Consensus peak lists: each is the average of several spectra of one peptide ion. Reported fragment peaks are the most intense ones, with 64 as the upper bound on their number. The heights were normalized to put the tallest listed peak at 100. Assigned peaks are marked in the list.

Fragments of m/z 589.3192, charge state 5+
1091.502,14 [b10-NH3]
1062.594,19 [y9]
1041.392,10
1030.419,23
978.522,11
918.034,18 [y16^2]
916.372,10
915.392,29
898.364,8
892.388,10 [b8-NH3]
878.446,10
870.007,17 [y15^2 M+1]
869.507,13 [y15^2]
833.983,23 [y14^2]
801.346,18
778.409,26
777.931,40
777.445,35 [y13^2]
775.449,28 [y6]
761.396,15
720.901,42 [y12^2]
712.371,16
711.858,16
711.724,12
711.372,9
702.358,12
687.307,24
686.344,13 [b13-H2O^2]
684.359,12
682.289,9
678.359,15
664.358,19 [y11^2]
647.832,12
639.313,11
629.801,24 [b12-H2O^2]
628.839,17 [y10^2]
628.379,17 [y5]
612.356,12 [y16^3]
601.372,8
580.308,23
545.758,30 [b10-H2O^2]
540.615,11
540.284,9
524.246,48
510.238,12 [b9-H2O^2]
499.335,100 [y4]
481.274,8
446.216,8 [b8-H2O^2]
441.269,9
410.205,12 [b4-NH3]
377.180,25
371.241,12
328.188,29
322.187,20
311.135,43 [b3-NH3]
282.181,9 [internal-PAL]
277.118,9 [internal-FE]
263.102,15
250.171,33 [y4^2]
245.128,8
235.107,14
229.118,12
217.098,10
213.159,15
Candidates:
#1 QAQVVMHDQAPALIIAH(+57.02)STVFEPVRK [high, 90%]
Modified residues: carbamidomethylation on H17
Bond coverage: 11 of 25
Protein: Dipeptide-binding protein (dppA, P23847)
Species: Escherichia coli

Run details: Origin (species): Escherichia coli. Fragmentation was done with HCD.